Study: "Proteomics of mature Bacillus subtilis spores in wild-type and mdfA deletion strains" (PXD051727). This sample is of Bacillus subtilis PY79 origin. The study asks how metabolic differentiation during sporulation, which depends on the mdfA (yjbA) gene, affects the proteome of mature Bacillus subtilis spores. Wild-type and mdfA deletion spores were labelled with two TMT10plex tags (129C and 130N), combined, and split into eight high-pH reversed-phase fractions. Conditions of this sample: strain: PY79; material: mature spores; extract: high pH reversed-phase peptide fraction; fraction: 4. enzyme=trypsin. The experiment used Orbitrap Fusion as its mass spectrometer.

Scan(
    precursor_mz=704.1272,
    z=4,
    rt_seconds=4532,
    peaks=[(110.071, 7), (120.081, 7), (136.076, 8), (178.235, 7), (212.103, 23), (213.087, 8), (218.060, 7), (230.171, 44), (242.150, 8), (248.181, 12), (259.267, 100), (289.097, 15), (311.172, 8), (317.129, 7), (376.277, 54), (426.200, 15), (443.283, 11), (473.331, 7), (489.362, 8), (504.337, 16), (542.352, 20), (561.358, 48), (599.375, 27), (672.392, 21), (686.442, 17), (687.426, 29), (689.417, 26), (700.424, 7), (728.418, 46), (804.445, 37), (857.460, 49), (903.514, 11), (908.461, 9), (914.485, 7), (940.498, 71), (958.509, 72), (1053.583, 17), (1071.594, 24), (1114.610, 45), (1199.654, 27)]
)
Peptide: [TMT6plex]-VNVGEETLQIVC[Carbamidomethyl]GAPNVDQGQK[TMT6plex]
P(correct): 99%
Lower-ranked matches: nothing close
Modified residues: a TMT 6/10/11-plex tag on the N-terminus, carbamidomethylation on C12 and a TMT 6/10/11-plex tag on K22
Elemental formula: C114[13C]8H203N31[15N]2O40S
Calculated mass: 2812.4795 Da
Precursor error: +0.1 ppm
Intensity explained: 77%
Bonds covered: 15 of 21
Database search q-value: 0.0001
Protein: Putative tRNA-binding protein YtpR (ytpR, O34943)
Location: 118-139
Order not shown by the fragments: V1-N2, I10-A14, P15-N16
Labelled peaks: 212.10 int PN; 218.06 int C[Carbamidomethyl]G; 230.17 cleaved tag; 242.15 int LQ; 289.10 int C[Carbamidomethyl]GA; 311.17 int PNV; 317.13 int VC[Carbamidomethyl]G; 376.28 y(1)+; 426.20 int PNVD; 443.28 b(2)+; 504.34 y(2)+; 542.35 b(3)+; 561.36 y(3)+; 599.38 b(4)+; 672.39 y(4)-NH3+; 689.42 y(4)+; 700.42 a(5)+; 728.42 b(5)+; 804.45 y(5)+; 857.46 b(6)+; 903.51 y(6)+; 940.50 b(7)-H2O+; 958.51 b(7)+; 1053.58 b(8)-H2O+; 1071.59 b(8)+; 1114.61 y(8)+; 1199.65 b(9)+